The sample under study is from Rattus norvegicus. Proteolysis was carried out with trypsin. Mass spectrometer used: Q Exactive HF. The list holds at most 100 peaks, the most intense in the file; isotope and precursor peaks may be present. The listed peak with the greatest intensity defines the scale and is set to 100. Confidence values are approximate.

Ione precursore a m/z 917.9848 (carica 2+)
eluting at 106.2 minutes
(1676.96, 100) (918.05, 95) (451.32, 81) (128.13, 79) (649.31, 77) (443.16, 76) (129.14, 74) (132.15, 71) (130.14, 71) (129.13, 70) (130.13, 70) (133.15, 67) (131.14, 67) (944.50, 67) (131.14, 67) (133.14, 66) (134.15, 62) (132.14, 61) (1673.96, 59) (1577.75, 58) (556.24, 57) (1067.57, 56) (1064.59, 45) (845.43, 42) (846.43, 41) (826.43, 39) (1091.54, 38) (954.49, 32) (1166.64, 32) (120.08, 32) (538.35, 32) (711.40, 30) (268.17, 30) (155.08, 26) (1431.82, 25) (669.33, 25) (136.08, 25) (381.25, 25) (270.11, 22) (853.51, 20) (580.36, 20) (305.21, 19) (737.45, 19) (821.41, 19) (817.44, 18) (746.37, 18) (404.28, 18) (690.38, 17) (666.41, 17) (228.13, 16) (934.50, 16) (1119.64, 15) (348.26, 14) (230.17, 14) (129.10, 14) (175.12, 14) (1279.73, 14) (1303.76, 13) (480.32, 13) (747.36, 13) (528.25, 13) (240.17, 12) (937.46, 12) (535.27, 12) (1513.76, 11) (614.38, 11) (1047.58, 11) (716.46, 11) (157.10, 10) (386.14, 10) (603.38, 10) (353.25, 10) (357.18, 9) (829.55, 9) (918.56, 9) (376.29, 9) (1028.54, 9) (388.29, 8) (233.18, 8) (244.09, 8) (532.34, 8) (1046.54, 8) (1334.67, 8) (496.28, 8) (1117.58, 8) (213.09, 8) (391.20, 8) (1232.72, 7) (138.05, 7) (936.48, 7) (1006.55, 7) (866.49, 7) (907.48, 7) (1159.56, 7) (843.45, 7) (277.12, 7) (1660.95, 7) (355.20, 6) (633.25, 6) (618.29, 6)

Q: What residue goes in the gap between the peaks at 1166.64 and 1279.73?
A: Taking the difference yields 113.09, in agreement with leucine or isoleucine (L/I), residue mass 113.08.

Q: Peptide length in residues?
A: 13 amino acid residues.

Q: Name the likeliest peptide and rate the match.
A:
#1 [Acetyl]-MDPGLLVLQDMEK[TMTpro] [secure, 99%]

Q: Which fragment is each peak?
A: reporter ion 128.13, reporter ion 129.13, reporter ion 129.14, reporter ion 130.13, reporter ion 130.14, reporter ion 131.14, reporter ion 131.14, reporter ion 132.14, reporter ion 132.15, reporter ion 133.14, reporter ion 133.15, reporter ion 134.15, internal PGL 268.17, internal DPG 270.11, intact tag 305.21, internal LQD 357.18, internal PGLL 381.25, b3 386.14, b4 443.16, y1 451.32, internal PGLLV 480.32, a5 528.25, b5 556.24, y2 580.36, b6 669.33, y3 711.40, y4 826.43, y5-H2O 936.48, y5-NH3 937.46, y5 954.49, y6 1067.57, y7 1166.64, y8 1279.73, y10-H2O 1431.82